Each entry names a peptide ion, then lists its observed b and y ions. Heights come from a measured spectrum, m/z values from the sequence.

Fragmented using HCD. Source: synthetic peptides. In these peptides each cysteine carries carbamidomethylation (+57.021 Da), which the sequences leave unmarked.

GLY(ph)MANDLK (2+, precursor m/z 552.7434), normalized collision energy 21
147.113 110 y1
171.113 330 b2
260.197 240 y2
375.224 50 y3
414.142 420 b3
467.691 40 y7^2
489.267 140 y4
524.233 140 y8^2
545.183 90 b4
560.304 240 y5
616.220 90 b5
691.344 350 y6
730.263 30 b6
845.290 140 b7
934.374 999 y7
958.374 40 b8

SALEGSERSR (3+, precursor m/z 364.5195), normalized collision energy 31
159.076 200 b2
175.119 200 y1
209.630 70 y3^2
262.151 50 y2
346.178 579 y6^2
410.699 679 y7^2
418.252 30 y3
458.225 50 b5
467.241 999 y8^2
502.760 200 y9^2
634.327 10 y5
691.348 50 y6
820.391 30 y7

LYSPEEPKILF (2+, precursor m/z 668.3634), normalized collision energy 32
166.086 470 y1
277.155 999 b2
279.170 290 y2
309.205 10 y5^2
364.187 370 b3
392.254 30 y3
472.740 30 b8^2
486.774 949 y8^2
520.349 40 y4
529.282 40 b9^2
530.290 210 y9^2
617.402 839 y5
719.325 40 b6
746.445 190 y6
875.487 190 y7
944.472 70 b8
972.540 639 y8
1057.556 130 b9
1059.572 500 y9
1170.641 30 b10
1222.635 40 y10

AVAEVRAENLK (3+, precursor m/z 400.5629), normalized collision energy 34
147.113 559 y1
171.113 340 b2
242.150 30 b3
260.197 170 y2
374.240 70 y3
415.248 390 y7^2
479.769 110 y8^2
503.282 20 y4
515.288 999 y9^2
527.288 30 b10^2
564.822 120 y10^2
574.320 80 y5
730.421 40 y6
826.442 10 b8
829.489 110 y7
958.532 70 y8
1029.569 30 y9

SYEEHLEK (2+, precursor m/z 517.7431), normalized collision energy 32
147.113 170 y1
251.103 320 b2
276.155 80 y2
380.145 50 b3
389.239 110 y3
392.695 50 y6^2
474.227 260 y7^2
526.298 230 y4
646.247 90 b5
655.341 290 y5
759.331 70 b6
784.384 999 y6
888.373 90 b7
947.447 70 y7